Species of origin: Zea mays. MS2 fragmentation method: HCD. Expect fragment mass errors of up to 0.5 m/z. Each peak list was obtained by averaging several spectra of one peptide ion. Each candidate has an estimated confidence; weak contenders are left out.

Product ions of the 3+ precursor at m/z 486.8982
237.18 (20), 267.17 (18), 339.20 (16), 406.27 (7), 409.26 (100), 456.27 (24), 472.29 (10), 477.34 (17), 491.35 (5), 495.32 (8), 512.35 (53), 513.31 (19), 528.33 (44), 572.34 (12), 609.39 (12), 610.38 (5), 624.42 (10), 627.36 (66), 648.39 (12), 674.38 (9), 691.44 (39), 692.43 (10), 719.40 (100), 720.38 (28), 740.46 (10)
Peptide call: AEHAFYLDWAVH
Probability: 0.90
Close rivals: none close
Mods: none | Elemental formula: C70H91N17O18 | Matched intensity: 70%
Interpreted peaks: 237.18: y2-H2O, 409.26: b4, 512.35: y4, 513.31: y4 M+1, 528.33: a5, 609.39: y5-H2O, 610.38: y5-H2O M+1, 627.36: y5, 719.40: b6, 720.38: b6 M+1, 740.46: y6